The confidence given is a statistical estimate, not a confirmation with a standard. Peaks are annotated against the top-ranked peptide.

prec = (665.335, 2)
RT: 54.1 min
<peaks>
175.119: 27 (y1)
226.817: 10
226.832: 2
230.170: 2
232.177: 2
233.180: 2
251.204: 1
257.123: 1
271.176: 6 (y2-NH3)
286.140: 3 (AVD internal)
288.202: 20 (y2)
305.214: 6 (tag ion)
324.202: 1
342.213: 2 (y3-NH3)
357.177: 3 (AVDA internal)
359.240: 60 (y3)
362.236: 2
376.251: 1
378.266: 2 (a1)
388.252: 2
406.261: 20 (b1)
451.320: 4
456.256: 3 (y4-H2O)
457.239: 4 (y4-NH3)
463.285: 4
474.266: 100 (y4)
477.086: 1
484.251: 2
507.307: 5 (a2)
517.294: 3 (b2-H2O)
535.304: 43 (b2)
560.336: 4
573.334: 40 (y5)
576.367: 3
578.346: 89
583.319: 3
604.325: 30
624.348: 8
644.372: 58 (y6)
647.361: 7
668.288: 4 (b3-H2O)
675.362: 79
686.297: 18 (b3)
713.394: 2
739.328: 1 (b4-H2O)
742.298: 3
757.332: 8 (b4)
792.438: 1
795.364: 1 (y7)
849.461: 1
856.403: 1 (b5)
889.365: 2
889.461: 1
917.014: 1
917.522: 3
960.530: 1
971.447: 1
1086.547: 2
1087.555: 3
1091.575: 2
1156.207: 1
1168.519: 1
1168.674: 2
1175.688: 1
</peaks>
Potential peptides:
1. [TMTpro]-TEC[Trioxidation]AVDAIR - probable
Modifications: a TMTpro tag on the N-terminus and trioxidation on C3; Monoisotopic mass: 1328.6567 Da; Explained intensity: 60%; Bonds covered: 8 of 8; Residues whose order the peaks leave open: none

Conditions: Proteins were cut into peptides with trypsin. Recorded on Orbitrap Fusion Lumos.